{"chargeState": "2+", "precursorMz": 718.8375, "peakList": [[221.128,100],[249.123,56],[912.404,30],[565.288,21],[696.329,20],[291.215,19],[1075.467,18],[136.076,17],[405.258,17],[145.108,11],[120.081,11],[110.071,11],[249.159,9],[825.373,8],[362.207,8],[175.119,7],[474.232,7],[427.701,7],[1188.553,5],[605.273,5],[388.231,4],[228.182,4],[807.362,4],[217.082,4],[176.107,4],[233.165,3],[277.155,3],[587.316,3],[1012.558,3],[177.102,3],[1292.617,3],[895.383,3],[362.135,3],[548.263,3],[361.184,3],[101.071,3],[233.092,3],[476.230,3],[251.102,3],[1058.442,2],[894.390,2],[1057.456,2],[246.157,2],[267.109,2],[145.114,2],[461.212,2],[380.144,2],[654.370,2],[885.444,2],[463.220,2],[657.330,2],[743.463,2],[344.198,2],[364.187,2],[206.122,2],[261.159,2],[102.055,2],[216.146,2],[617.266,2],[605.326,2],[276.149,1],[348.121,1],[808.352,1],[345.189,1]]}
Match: TFLYSEMC(+57.02)NK(+144.10)
P(correct): 99%
Modified residues: carbamidomethylation on C8 and an iTRAQ 4-plex tag on K10 | Calculated mass: 1435.6598 Da | Matched intensity: 82% | Protein's organism: Mus musculus | Neutral mass: 1435.660 Da | Residues whose order the peaks leave open: T1-F2
Peak assignments:
- a2, 221.13
- b2, 249.12
- y6, 912.40
- y3, 565.29
- y4, 696.33
- y1, 291.22
- y7, 1075.47
- immonium Y, 136.08
- y2, 405.26
- intact tag, 145.11
- immonium F, 120.08
- int LY-CO, 249.16
- y5, 825.37
- b3, 362.21
- y8, 1188.55
- y2-NH3, 388.23
- y5-H2O, 807.36
- int SE, 217.08
- int FL-CO, 233.17
- int LY, 277.16
- y6-NH3, 895.38
- int YSE-H2O, 362.14
- y3-NH3, 548.26
- int YS-H2O, 233.09
- int YS, 251.10
- y7-NH3, 1058.44
- y6-H2O, 894.39
- y7-H2O, 1057.46
- int YSE, 380.14
- b3-H2O, 344.20
- int LYS, 364.19
- int FL, 261.16
- immonium E, 102.06
- int SEM, 348.12
- y5-NH3, 808.35

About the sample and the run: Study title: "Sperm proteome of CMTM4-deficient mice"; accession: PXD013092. Biological source: Mus musculus. Sample conditions: material: sperm; itraq mix: Cmtm4 knockout and wild type. The proteins had been digested by trypsin. The spectra were recorded on Q Exactive.